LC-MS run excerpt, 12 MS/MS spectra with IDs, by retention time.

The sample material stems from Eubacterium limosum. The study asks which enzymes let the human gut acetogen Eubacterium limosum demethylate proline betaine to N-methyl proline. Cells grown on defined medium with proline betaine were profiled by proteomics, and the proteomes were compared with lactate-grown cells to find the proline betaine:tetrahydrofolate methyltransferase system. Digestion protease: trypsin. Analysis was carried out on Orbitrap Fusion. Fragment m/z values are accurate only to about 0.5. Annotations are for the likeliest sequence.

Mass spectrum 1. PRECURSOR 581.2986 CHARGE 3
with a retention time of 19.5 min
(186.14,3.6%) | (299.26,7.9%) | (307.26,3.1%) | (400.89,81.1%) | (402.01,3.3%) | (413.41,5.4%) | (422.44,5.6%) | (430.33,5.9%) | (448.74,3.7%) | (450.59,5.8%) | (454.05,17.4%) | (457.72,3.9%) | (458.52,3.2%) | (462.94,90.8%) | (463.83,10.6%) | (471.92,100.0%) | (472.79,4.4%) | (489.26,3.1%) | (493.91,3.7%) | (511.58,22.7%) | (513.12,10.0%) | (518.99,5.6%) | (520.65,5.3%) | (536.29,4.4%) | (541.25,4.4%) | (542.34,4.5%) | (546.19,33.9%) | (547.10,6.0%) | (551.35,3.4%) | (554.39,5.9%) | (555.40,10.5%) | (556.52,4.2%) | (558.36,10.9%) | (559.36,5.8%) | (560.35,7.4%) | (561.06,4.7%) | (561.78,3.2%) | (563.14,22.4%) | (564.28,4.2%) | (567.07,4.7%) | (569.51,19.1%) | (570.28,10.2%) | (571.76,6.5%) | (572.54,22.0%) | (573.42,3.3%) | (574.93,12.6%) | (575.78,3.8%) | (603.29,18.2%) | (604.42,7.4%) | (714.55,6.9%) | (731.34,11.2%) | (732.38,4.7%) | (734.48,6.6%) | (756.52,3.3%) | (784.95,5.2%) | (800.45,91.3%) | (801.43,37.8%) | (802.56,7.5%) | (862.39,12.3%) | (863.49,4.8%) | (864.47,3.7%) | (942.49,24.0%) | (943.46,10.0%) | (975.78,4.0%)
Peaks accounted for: 307.26 (b3-H2O+), 400.89 (y7++), 422.44 (b8++), 454.05 (b4+), 462.94 (b9-H2O++), 471.92 (b9++), 493.91 (y9++), 756.52 (b7+), 800.45 (y7+), 801.43 (y7+ isotope), 942.49 (b9+), 943.46 (b9+ isotope)
Suggested sequence: ARPENSTSVPADQITR
Estimated confidence: strong

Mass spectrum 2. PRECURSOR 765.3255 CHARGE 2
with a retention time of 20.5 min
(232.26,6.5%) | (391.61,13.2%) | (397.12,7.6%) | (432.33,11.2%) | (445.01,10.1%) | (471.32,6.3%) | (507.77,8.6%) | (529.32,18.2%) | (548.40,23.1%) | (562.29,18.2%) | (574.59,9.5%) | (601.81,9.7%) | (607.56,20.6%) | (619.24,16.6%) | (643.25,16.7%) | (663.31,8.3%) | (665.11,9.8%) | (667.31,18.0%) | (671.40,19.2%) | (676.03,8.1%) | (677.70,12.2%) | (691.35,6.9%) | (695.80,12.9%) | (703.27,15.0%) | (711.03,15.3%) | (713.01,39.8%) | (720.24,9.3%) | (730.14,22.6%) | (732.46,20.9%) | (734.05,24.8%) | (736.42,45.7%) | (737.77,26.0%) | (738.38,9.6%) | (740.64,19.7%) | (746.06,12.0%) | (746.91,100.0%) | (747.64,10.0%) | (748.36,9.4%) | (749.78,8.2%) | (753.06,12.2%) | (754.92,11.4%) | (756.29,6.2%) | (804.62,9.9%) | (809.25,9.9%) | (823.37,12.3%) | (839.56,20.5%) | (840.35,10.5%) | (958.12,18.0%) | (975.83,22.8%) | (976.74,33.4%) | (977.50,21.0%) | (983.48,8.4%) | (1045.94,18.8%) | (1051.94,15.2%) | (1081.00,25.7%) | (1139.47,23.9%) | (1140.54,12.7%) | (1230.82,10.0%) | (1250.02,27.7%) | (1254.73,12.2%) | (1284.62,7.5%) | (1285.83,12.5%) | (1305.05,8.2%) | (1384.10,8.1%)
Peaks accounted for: 232.26 (y2+), 432.33 (y4-NH3+), 548.40 (y5+), 663.31 (a5+), 756.29 (parent-H2O++), 839.56 (y7+), 976.74 (y8+), 1139.47 (y9+), 1140.54 (y9+ isotope), 1254.73 (y10+)
Suggested sequence: FKDYHMC[+57.0215]VGC[+57.0215]GR
Estimated confidence: strong

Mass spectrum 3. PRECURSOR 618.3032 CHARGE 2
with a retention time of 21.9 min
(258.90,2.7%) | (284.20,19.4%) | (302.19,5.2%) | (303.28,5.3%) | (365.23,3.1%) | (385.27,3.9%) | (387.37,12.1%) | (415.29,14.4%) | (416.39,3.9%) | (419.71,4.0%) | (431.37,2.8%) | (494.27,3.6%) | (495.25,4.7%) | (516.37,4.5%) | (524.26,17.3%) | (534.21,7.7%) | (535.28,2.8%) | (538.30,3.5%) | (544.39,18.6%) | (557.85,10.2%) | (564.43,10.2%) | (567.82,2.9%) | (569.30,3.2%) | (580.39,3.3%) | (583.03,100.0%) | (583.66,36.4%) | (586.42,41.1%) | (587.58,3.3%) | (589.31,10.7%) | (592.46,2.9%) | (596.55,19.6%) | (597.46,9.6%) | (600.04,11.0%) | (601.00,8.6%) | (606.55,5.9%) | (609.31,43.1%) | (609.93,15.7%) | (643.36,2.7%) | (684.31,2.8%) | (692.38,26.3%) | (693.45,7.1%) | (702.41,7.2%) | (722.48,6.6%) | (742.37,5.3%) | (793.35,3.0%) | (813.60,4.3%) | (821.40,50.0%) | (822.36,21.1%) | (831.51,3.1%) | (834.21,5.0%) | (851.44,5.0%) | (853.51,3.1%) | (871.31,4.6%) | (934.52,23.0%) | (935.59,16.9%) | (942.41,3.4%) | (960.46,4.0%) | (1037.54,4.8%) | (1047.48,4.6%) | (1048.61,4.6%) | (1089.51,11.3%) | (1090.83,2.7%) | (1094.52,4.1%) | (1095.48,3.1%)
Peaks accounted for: 284.20 (b3-H2O+), 302.19 (b3+), 387.37 (a4+), 415.29 (b4+), 416.39 (b4+ isotope), 524.26 (y9++), 534.21 (y4+), 535.28 (y4+ isotope), 544.39 (b5+), 609.31 (parent-H2O++), 684.31 (b7-H2O+), 692.38 (y6+), 693.45 (y6+ isotope), 702.41 (b7+), 821.40 (y7+), 822.36 (y7+ isotope), 831.51 (b8+), 934.52 (y8+), 935.59 (y8+ isotope), 942.41 (b9-H2O+), 960.46 (b9+), 1047.48 (y9+), 1089.51 (b10+)
Suggested sequence: STLIEASEEEK
Estimated confidence: very strong

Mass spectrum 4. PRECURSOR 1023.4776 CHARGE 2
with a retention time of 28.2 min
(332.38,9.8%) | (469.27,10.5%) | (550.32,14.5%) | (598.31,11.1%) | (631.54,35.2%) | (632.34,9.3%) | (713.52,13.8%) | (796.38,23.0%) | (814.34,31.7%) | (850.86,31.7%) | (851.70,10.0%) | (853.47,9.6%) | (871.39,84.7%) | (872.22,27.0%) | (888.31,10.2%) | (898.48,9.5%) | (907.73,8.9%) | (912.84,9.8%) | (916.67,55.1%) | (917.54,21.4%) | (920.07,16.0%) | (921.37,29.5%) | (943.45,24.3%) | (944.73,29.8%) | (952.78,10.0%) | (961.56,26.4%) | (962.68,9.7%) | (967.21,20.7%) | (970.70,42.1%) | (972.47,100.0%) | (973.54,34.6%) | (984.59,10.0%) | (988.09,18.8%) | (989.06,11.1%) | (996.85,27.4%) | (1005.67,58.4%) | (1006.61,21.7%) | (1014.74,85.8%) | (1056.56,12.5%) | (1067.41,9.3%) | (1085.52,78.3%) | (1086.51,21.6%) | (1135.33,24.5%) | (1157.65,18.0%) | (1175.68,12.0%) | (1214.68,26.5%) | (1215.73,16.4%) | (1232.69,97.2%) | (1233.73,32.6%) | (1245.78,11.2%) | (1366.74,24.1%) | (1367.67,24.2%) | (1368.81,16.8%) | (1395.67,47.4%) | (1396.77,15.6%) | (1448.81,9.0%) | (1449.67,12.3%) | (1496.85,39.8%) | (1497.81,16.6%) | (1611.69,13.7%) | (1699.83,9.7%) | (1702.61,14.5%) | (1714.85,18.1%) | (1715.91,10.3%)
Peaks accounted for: 332.38 (y3+), 469.27 (y4+), 550.32 (b5+), 598.31 (y5+), 713.52 (y6+), 796.38 (b7-H2O+ or y7-H2O+), 814.34 (y7+ or b7+), 853.47 (y8-H2O+), 871.39 (y8+), 872.22 (y8+ isotope), 916.67 (y16++), 943.45 (b8-H2O+), 961.56 (b8+), 962.68 (b8+ isotope), 967.21 (y17++), 972.47 (y9+), 973.54 (y9+ isotope), 1014.74 (parent-H2O++), 1056.56 (b9-H2O+), 1085.52 (y10+), 1086.51 (y10+ isotope), 1157.65 (b10-H2O+), 1175.68 (b10+), 1214.68 (b11-H2O+ or y11-H2O+), 1232.69 (y11+), 1233.73 (y11+ isotope), 1395.67 (y12+), 1396.77 (y12+ isotope), 1448.81 (b13+), 1496.85 (y13+), 1497.81 (y13+ isotope), 1611.69 (y14+), 1714.85 (b15+), 1715.91 (b15+ isotope)
Suggested sequence: LTGYDTYFLTGTDEHGQK
Estimated confidence: very strong

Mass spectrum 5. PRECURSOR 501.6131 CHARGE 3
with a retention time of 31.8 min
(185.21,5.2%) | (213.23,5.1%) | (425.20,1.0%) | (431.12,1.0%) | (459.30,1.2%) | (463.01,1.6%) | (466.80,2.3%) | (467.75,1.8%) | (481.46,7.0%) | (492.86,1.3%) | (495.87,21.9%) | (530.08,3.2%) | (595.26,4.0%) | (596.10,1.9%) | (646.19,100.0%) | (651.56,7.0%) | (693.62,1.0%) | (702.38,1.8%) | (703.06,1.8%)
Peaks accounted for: 185.21 (a2+), 213.23 (b2+), 495.87 (parent-H2O+++), 530.08 (y9++), 595.26 (y10++), 646.19 (y11++)
Suggested sequence: VITMAELEEAIKR
Estimated confidence: strong

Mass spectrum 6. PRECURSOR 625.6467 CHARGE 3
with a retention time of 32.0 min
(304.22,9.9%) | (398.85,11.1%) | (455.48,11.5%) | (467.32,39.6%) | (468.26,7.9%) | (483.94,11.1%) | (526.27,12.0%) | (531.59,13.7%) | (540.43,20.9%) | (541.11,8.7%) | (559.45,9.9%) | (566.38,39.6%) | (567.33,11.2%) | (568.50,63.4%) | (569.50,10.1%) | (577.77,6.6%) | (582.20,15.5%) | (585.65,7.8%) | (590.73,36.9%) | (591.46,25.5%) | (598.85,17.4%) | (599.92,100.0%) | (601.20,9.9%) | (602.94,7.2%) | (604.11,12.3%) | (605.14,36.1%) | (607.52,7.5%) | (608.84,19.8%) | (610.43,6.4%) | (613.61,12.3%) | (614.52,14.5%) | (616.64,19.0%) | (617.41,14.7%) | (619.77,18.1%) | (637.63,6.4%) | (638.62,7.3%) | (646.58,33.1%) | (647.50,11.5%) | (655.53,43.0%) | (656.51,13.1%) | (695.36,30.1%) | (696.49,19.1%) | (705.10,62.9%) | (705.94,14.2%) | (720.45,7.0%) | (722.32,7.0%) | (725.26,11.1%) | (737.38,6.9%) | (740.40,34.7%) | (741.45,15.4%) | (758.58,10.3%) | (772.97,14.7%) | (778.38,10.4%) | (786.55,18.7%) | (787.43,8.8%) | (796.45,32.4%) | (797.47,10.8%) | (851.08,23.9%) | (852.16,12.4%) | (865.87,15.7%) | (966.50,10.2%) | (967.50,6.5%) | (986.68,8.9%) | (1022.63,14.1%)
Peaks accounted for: 304.22 (y2+), 398.85 (y6++), 455.48 (y7++), 467.32 (y3+), 468.26 (y3+ isotope), 483.94 (b8++), 540.43 (b9++), 566.38 (y4+), 567.33 (y4+ isotope), 568.50 (y9++), 590.73 (b10++), 610.43 (b5-NH3+), 619.77 (parent-H2O+++), 646.58 (b11-H2O++), 655.53 (b11++), 695.36 (y5+), 705.10 (b12++), 740.40 (b6+), 741.45 (b6+ isotope), 778.38 (y6-H2O+), 786.55 (b13++), 796.45 (y6+), 797.47 (y6+ isotope), 851.08 (b14++), 966.50 (b8+), 967.50 (b8+ isotope)
Suggested sequence: LHFDNLPEITEVYER
Estimated confidence: very strong

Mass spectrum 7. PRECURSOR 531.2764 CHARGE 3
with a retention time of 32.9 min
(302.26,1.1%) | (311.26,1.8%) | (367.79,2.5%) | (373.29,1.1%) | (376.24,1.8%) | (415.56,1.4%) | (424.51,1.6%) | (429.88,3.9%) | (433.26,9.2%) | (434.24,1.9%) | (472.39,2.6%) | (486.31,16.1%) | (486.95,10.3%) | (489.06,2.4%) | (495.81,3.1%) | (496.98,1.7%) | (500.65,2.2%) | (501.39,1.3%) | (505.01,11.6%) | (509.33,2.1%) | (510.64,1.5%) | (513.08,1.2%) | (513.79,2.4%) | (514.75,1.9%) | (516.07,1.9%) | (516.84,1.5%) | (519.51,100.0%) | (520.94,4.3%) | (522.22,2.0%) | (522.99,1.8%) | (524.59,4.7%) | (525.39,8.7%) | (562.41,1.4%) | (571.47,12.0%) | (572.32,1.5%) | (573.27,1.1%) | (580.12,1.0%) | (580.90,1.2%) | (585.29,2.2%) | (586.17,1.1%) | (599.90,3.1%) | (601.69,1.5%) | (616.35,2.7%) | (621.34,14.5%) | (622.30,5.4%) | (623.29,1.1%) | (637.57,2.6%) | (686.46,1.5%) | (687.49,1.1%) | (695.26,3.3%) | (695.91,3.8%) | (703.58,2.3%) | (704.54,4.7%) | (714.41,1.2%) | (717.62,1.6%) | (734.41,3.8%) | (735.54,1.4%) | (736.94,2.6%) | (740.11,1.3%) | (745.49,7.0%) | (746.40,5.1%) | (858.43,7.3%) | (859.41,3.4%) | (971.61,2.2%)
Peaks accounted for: 367.79 (y8++), 429.88 (b8++), 433.26 (y5+), 434.24 (y5+ isotope), 486.31 (b9++), 525.39 (parent-H2O+++), 571.47 (b11-H2O++), 599.90 (b12-H2O++), 616.35 (b6+), 621.34 (y7+), 622.30 (y7+ isotope), 704.54 (y14++), 734.41 (y8+), 735.54 (y8+ isotope), 745.49 (b7+), 858.43 (b8+), 859.41 (b8+ isotope), 971.61 (b9+)
Suggested sequence: LAGMGWEILSTGGTAK
Estimated confidence: very strong

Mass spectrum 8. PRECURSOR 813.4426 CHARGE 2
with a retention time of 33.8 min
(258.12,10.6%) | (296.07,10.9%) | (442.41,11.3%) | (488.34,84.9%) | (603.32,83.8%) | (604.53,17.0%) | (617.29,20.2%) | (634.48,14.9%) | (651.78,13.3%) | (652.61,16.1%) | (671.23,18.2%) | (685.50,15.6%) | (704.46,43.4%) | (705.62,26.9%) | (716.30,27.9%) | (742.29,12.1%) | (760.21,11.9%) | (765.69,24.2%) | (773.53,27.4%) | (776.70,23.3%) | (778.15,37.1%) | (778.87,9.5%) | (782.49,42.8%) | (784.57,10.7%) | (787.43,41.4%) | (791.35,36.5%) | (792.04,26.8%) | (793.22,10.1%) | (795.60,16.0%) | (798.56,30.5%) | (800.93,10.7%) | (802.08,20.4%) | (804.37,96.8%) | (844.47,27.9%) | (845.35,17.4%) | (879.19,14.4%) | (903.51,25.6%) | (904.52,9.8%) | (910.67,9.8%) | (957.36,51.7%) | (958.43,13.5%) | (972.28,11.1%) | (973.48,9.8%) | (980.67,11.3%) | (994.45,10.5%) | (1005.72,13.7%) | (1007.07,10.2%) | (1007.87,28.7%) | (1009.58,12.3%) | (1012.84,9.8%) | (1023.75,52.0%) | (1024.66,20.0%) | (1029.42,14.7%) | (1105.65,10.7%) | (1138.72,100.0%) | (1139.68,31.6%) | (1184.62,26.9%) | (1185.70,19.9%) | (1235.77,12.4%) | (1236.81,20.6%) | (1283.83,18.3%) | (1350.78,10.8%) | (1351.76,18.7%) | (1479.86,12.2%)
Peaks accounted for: 442.41 (b5+), 488.34 (y4+), 603.32 (y5+), 716.30 (y6+), 782.49 (b8+), 804.37 (parent-H2O++), 844.47 (y7+), 845.35 (y7+ isotope), 910.67 (b9+), 957.36 (y8+), 958.43 (y8+ isotope), 1005.72 (b10-H2O+), 1023.75 (b10+), 1024.66 (b10+ isotope), 1138.72 (b11+), 1139.68 (b11+ isotope), 1184.62 (y10+), 1185.70 (y10+ isotope), 1235.77 (b12+), 1283.83 (y11+), 1350.78 (b13+), 1479.86 (b14+)
Suggested sequence: GTAIVNILQLDPDEK
Estimated confidence: very strong

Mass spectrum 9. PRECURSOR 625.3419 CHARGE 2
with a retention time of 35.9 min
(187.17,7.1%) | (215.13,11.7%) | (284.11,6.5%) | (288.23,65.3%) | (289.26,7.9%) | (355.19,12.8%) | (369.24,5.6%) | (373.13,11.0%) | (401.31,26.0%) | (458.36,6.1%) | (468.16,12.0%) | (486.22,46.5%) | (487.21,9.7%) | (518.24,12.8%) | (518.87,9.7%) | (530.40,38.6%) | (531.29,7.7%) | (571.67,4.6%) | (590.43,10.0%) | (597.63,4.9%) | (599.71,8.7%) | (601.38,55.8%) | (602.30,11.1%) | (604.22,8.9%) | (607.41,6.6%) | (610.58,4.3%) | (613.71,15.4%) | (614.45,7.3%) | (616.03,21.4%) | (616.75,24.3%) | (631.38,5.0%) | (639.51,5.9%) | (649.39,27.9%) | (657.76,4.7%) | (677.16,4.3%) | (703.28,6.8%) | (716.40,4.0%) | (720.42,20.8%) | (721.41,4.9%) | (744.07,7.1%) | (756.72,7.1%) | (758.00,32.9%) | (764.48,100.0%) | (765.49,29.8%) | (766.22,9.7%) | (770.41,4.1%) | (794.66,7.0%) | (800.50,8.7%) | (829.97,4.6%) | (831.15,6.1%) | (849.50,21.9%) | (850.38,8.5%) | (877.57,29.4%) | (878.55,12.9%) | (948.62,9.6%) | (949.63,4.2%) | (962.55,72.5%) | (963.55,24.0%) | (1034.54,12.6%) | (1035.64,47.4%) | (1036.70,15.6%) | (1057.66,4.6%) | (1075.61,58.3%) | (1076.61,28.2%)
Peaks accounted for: 187.17 (a2+), 215.13 (b2+), 284.11 (b3-H2O+), 288.23 (y2+), 355.19 (b4-H2O+), 373.13 (b4+), 401.31 (y3+), 458.36 (a5+), 486.22 (b5+), 487.21 (b5+ isotope), 530.40 (y4+), 531.29 (y4+ isotope), 601.38 (y5+), 602.30 (y5+ isotope), 631.38 (b6-H2O+), 649.39 (b6+), 720.42 (b7+), 721.41 (b7+ isotope), 764.48 (y6+), 765.49 (y6+ isotope), 849.50 (b8+), 850.38 (b8+ isotope), 877.57 (y7+), 878.55 (y7+ isotope), 948.62 (y8+), 949.63 (y8+ isotope), 962.55 (b9+), 963.55 (b9+ isotope), 1035.64 (y9+), 1036.70 (y9+ isotope), 1057.66 (b10-H2O+), 1075.61 (b10+), 1076.61 (b10+ isotope)
Suggested sequence: DVSALYAELIR
Estimated confidence: very strong

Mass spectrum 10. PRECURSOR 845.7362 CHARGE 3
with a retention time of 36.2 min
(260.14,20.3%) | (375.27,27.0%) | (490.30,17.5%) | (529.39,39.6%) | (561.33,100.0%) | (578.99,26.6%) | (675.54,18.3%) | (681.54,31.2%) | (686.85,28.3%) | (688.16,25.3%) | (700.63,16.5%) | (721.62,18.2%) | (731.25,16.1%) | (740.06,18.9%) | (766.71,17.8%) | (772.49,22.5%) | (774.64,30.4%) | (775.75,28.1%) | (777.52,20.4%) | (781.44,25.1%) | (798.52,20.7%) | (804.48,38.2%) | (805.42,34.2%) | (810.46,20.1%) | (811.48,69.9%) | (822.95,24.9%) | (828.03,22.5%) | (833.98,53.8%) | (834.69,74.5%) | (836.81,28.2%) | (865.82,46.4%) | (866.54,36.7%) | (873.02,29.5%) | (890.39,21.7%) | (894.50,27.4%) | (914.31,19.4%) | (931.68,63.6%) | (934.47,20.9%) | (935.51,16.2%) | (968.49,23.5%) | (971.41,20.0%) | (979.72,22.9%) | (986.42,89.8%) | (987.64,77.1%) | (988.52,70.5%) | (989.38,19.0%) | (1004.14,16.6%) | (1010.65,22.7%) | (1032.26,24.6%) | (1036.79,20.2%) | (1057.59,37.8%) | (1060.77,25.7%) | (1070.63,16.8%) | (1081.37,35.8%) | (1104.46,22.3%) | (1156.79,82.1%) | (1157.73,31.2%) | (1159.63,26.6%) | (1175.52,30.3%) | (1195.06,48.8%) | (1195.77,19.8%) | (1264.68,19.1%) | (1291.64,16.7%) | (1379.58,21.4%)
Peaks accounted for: 260.14 (y2+), 375.27 (y3+), 561.33 (y5+), 578.99 (b12++), 686.85 (b14++), 740.06 (y13++), 772.49 (b8+), 822.95 (y15-H2O++), 865.82 (b17++), 931.68 (b18++), 934.47 (y8+), 968.49 (b10-H2O+), 986.42 (b10+), 1036.79 (b20-H2O++), 1057.59 (b11+), 1081.37 (b21++), 1156.79 (b12+), 1157.73 (b12+ isotope), 1195.06 (b23++), 1264.68 (y11+), 1379.58 (y12+)
Suggested sequence: VGLQGDAMTIAVDTDNEMIDADIK
Estimated confidence: strong

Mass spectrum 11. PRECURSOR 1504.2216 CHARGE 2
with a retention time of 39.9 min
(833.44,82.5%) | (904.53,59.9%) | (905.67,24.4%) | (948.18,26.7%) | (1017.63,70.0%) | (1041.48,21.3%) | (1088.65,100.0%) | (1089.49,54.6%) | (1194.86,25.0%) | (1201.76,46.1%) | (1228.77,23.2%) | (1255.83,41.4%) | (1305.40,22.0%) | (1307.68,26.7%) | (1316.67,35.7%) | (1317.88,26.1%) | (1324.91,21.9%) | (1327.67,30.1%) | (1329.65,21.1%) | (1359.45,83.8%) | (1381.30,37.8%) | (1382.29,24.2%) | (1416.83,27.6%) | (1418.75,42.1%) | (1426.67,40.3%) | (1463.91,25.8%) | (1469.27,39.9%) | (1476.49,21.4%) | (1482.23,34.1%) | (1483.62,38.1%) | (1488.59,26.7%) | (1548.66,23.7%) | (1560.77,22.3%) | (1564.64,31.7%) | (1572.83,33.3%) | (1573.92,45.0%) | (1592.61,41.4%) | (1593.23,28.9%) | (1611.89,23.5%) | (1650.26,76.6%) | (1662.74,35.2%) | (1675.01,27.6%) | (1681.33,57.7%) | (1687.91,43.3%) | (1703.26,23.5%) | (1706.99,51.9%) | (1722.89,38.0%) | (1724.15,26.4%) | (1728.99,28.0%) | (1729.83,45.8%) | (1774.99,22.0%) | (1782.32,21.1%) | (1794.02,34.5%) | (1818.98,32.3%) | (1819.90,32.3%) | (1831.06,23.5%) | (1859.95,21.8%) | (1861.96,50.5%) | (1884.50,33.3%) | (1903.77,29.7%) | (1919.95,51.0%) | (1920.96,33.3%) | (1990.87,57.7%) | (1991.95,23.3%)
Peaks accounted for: 833.44 (y7+ or b7+), 904.53 (y8+), 905.67 (y8+ isotope), 1017.63 (y9+), 1088.65 (y10+), 1089.49 (y10+ isotope), 1201.76 (y11+), 1316.67 (y12+), 1324.91 (y23++), 1381.30 (y24++), 1572.83 (y14+), 1687.91 (y15+), 1818.98 (y16+), 1819.90 (y16+ isotope), 1919.95 (b16+), 1920.96 (b16+ isotope), 1990.87 (b17+), 1991.95 (b17+ isotope)
Suggested sequence: FVLMNLDENIMDQQDIALANLENTDK
Estimated confidence: strong

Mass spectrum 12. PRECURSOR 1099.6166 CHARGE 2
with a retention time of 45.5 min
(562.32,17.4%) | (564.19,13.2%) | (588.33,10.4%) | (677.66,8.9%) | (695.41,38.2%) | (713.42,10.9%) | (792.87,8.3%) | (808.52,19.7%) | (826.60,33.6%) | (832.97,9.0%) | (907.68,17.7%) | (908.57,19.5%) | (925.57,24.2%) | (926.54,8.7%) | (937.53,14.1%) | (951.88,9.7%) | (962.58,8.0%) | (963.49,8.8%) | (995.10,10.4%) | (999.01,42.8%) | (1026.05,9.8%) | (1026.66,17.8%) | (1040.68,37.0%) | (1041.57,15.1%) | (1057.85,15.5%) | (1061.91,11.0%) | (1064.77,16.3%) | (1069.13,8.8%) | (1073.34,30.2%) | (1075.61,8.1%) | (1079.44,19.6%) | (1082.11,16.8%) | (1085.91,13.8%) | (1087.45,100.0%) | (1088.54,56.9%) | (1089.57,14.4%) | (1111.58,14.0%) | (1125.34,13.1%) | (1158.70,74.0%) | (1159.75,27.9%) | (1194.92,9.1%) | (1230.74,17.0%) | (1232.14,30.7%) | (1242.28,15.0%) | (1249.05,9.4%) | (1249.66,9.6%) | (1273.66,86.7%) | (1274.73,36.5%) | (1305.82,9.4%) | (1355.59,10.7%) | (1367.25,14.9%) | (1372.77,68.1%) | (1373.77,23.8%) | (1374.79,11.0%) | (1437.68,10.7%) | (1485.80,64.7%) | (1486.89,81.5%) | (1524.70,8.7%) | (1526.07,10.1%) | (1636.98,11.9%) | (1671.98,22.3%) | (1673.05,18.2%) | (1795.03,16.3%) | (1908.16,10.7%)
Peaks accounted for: 562.32 (y6+), 695.41 (b7-H2O+), 713.42 (b7+), 792.87 (y16++), 808.52 (b8-H2O+), 826.60 (b8+), 907.68 (b9-H2O+), 908.57 (b9-NH3+), 925.57 (b9+), 926.54 (b9+ isotope), 1040.68 (b10+), 1041.57 (b10+ isotope), 1087.45 (y11+), 1088.54 (y11+ isotope), 1111.58 (b11+), 1158.70 (y12+), 1159.75 (y12+ isotope), 1273.66 (y13+), 1274.73 (y13+ isotope), 1372.77 (y14+), 1373.77 (y14+ isotope), 1485.80 (y15+), 1636.98 (b16+), 1671.98 (y17+), 1673.05 (y17+ isotope), 1795.03 (b18+), 1908.16 (b19+)
Suggested sequence: NISVISVIVDAPTDVISALSGK
Estimated confidence: strong